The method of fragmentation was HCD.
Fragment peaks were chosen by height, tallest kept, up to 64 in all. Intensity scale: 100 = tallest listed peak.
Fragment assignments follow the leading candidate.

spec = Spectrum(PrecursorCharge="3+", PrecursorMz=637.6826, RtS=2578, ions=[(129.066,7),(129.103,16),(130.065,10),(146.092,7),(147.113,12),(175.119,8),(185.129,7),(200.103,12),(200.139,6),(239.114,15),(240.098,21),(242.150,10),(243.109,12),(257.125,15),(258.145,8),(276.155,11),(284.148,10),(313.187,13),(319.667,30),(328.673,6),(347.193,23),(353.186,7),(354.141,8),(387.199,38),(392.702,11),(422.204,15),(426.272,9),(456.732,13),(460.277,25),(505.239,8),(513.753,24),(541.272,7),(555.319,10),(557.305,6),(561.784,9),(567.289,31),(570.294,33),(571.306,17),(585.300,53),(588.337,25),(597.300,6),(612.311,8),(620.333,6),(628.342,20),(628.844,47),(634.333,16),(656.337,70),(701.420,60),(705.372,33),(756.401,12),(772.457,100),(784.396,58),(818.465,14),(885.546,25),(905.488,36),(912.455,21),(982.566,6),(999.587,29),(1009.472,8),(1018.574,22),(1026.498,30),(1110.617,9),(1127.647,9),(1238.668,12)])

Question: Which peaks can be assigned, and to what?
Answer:
y1 +K: 147.113
y2 +E: 276.155
y3 +A: 347.193
y4 +L: 460.277
y5 +Q: 588.337
y6 +L: 701.420
y7 +A: 772.457
y8 +L: 885.546
y9 +N: 999.587
y10 +Q: 1127.647
b3 +RTE: 387.199
b5 +PT: 585.300
b6 +A: 656.337
b6^2+: 328.673
b7 +Q: 784.396
b7^2+: 392.702
b8 +Q: 912.455
b8^2+: 456.732
b9 +N: 1026.498
b9^2+: 513.753
b10^2+ +L: 570.294
y1-18: 129.103
y2-18: 258.145
y5-17: 571.306
y9-17: 982.566
y10-17: 1110.617
y10-18^2+: 555.319
y11-17: 1238.668
b5-18: 567.289
b5-18^2+: 284.148
b6-18^2+: 319.667
b9-17: 1009.472
b9-17^2+: 505.239
b10-17^2+: 561.784
b11-17^2+: 597.300
a5: 557.305
a6: 628.342
a7: 756.401
int LA: 185.129
int AQ: 200.103
int LQ: 242.150
int QN: 243.109
int QQ: 257.125
int ALQ: 313.187
int LALQ: 426.272

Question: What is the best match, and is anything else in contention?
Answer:
1. RTEPTAQQNLALQLAEK: 99%

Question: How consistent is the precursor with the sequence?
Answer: The theoretical m/z is 637.6813, which gives an error of +2.0 ppm.

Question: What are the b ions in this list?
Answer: b3, b5, b6, b7, b8, b9 and b10.

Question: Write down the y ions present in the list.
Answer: y1, y2, y3, y4, y5, y6, y7, y8, y9 and y10.

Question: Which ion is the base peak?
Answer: m/z: 772.457 | Ion: y7 | Description: the last 7 residues (ALQLAEK), charge 1+